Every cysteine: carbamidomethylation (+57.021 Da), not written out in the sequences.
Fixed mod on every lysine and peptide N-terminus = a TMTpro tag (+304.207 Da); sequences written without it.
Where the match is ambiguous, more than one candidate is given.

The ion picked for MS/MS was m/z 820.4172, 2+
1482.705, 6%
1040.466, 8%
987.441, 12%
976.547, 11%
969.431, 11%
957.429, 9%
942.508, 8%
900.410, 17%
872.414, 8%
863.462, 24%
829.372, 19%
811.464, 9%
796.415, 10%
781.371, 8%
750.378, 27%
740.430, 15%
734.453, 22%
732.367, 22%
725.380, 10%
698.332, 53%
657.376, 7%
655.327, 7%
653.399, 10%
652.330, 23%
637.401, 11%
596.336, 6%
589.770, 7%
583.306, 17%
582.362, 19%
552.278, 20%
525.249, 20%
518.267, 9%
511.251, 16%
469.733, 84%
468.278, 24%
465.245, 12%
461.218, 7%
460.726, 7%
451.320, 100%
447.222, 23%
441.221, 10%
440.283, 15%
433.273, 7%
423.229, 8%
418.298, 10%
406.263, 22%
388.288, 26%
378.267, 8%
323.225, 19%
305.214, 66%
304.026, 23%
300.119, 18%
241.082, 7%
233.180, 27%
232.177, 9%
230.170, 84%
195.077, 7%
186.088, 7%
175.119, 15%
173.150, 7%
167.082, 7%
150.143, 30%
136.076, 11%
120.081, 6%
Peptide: YDDMASAMK
Reliability: 0.99
Mods: only the fixed ones | Calculated monoisotopic mass: 1638.8243 Da | Mass error: -2.7 ppm | Neutral mass: 1638.820 Da
Fragment ions: 136.08 [imm. Y], 305.21 [cleaved tag], 440.28 [a1], 451.32 [y1], 468.28 [b1], 582.36 [y2], 583.31 [b2], 653.40 [y3], 698.33 [b3], 740.43 [y4], 811.46 [y5], 829.37 [b4], 872.41 [a5], 900.41 [b5], 942.51 [y6], 969.43 [b6-H2O], 987.44 [b6], 1040.47 [b7-H2O]

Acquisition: Sample species: Rattus norvegicus. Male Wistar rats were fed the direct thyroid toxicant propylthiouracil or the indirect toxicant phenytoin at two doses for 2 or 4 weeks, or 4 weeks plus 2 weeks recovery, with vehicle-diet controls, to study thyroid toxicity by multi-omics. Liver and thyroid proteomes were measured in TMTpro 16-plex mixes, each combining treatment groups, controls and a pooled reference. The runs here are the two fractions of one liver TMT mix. Tissue lysed in RIPA buffer with inhibitors; SP3 digestion with trypsin; TMTpro 16-plex labelling; two fractions; nano-LC (UltiMate 3000, NanoMate ESI) on Q Exactive HF, top-15 data-dependent acquisition. Sample details: strain: Wistar (RjHan:WI), male; material: liver; fraction: 1. Proteolysis: trypsin. MS2 spectra: HCD, acquired on Q Exactive HF.